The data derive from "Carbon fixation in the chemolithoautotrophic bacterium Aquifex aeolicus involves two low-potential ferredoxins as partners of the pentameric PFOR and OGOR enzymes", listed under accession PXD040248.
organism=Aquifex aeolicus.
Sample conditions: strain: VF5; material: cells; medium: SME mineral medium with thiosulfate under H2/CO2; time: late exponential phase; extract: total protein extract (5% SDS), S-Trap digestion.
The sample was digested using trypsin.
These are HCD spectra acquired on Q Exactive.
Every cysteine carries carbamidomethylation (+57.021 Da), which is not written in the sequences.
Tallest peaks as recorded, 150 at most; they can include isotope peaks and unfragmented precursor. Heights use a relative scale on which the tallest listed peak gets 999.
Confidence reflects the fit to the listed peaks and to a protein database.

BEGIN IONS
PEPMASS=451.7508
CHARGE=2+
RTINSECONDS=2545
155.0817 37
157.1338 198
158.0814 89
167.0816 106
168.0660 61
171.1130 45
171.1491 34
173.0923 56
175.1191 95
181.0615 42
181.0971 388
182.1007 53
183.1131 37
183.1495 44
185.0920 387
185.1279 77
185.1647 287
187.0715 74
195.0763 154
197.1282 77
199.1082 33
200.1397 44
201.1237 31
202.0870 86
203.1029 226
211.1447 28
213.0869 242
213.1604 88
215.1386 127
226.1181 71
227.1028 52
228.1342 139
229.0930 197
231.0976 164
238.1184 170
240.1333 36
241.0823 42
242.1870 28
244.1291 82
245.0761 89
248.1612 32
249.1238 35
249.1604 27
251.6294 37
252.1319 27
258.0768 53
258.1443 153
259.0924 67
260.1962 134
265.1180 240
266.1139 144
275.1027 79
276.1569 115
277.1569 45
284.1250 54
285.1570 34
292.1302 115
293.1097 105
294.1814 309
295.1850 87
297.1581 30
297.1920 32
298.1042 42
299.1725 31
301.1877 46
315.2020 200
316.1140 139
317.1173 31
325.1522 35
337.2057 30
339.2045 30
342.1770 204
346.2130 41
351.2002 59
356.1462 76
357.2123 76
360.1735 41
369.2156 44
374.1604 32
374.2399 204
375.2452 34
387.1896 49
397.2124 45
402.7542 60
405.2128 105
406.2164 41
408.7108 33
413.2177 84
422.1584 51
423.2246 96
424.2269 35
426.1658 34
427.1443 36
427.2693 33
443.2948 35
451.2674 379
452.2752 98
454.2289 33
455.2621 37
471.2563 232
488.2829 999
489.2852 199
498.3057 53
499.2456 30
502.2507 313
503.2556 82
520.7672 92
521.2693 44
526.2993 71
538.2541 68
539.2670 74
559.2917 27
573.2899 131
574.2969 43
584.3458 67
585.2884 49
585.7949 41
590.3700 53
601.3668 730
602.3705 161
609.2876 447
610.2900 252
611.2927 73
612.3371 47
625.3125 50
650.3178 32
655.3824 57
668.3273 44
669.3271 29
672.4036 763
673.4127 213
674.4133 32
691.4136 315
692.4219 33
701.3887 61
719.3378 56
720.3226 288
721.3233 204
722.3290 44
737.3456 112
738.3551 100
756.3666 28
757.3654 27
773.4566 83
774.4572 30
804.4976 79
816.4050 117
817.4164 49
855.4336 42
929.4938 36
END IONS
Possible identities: {"ETALNNLK": "99%"}
Modifications: none | Matched intensity: 32% | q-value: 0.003 | Source protein: Uncharacterized protein aq_2088 (aq_2088, O67861)
Peaks accounted for: [(488.2829, "y4+"), (672.4036, "y6+"), (601.3668, "y5+"), (213.0869, "b2-H2O+"), (471.2563, "y4-NH3+"), (203.1029, "a2+"), (673.4127, "y6+ isotope"), (342.1770, "int LNN"), (374.2399, "y3+"), (489.2852, "y4+ isotope"), (231.0976, "b2+"), (602.3705, "y5+ isotope"), (260.1962, "y2+"), (413.2177, "int ALNN"), (773.4566, "y7+"), (357.2123, "y3-NH3+"), (584.3458, "y5-NH3+"), (655.3824, "y6-NH3+"), (284.1250, "b3-H2O+"), (301.1877, "y5++"), (397.2124, "b4-H2O+"), (455.2621, "int LNNL"), (375.2452, "y3+ isotope"), (674.4133, "y6+ 2nd isotope"), (299.1725, "int ALN"), (774.4572, "y7+ isotope"), (242.1870, "y2-H2O+")]